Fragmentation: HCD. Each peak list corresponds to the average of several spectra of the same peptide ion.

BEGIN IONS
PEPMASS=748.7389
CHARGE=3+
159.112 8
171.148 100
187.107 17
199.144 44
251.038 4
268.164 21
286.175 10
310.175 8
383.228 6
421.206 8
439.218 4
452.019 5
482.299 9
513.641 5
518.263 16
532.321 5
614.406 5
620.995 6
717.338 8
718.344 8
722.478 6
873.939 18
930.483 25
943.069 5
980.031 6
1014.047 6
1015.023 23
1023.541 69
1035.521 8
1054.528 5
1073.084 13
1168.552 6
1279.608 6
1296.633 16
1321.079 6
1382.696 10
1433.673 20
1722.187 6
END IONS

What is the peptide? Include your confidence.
{"VVSVLTVLHQDWLNGK[+15.9949]EYK": "99%"}

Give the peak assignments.
- 159.112: int. VS-CO
- 171.148: a2+
- 187.107: int. VS
- 199.144: b2+
- 268.164: b3-H2O+
- 286.175: b3+
- 310.175: y2+
- 421.206: y3-H2O+
- 439.218: y3+
- 518.263: y8-H2O++
- 717.338: y11++
- 873.939: y14++
- 930.483: y15++
- 980.031: y16++
- 1015.023: y17-NH3++
- 1023.541: y17++
- 1035.521: y8-H2O+
- 1073.084: y18++
- 1168.552: y9+
- 1279.608: y10-NH3+
- 1296.633: y10+
- 1433.673: y11+

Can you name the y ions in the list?
y2, y3, y9, y10, y11, y14, y15, y16, y17 and y18.